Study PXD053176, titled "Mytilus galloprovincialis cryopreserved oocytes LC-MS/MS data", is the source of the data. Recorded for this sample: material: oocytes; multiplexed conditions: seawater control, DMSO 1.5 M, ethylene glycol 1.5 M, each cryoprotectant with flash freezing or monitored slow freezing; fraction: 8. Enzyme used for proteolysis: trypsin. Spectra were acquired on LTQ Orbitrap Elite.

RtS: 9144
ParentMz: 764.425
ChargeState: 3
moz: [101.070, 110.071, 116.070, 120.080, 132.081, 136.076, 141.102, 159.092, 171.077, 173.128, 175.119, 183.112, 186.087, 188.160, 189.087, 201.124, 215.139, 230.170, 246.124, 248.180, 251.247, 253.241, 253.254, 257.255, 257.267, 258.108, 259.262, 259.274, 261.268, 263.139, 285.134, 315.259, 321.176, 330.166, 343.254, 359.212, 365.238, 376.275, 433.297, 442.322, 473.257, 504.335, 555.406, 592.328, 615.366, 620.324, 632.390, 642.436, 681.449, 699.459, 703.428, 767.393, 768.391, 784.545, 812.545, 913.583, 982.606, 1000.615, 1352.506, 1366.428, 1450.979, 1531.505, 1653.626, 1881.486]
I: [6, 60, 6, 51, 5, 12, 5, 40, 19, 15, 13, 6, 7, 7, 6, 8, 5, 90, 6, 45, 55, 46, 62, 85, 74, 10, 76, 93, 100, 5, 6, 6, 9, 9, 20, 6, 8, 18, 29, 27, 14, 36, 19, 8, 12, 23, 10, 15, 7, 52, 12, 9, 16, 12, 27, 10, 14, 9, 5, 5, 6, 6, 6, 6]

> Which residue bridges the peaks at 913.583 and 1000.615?
The two peaks differ by 87.032; this matches serine (S), residue mass 87.032.

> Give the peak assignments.
376.275 y1, 433.297 y2, 504.335 y3, 632.390 y4, 703.428 y5, 343.254 b1, 442.322 b2, 555.406 b3, 642.436 b4, 699.459 b5, 812.545 b6, 913.583 b7, 1000.615 b8, 615.366 y4-17, 681.449 b5-18, 982.606 b8-18, 315.259 a1, 784.545 a6, 101.070 Q immonium, 159.092 W immonium, 230.170 tag ion

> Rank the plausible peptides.
(tmt)-LVLSGITSWGQGC(cam)AQAGK(tmt) (confidence 99%)

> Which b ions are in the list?
b1, b2, b3, b4, b5, b6, b7 and b8.

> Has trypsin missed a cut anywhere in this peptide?
No, none.

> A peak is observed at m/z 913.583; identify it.
m/z: 913.583 | Ion: b7 | Description: the first 7 residues (LVLSGIT), charge 1+

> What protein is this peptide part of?
Trypsin (MGAL_10B010590, A0A8B6E662), residues 239 to 256.